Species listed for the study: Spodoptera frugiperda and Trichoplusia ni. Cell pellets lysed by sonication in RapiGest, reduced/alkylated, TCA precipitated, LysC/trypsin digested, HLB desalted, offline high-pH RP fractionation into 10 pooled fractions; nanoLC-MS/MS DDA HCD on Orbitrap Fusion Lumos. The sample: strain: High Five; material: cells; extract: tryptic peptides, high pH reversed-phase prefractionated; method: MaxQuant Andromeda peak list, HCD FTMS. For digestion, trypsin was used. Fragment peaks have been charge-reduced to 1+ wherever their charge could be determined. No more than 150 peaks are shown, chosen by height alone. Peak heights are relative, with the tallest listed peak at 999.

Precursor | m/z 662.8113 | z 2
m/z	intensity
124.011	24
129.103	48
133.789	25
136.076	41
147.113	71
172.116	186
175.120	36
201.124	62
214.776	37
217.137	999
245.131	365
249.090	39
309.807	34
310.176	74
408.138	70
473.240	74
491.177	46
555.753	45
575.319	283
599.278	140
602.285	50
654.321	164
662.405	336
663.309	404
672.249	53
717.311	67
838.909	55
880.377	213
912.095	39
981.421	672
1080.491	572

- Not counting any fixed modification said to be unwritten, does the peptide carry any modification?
  No, none to report.

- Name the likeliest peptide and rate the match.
  MLVTYDEYYK (99%)

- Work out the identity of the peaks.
  147.113 y1
310.176 y2
473.240 y3
602.285 y4
717.311 y5
880.377 y6
981.421 y7
1080.491 y8
245.131 b2
129.103 y1-H2O
217.137 a2
201.124 VT internal
408.138 YDE internal
136.076 imm. Y

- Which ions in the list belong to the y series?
  y1, y2, y3, y4, y5, y6, y7 and y8.

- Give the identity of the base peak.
  At m/z 217.137: a2, corresponding to the first 2 residues (ML), charge 1+, minus CO.

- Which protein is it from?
  protein-glutamine gamma-glutamyltransferase (LOC113493318, A0A7E5VFI1, Trichoplusia ni), residues 607 to 616.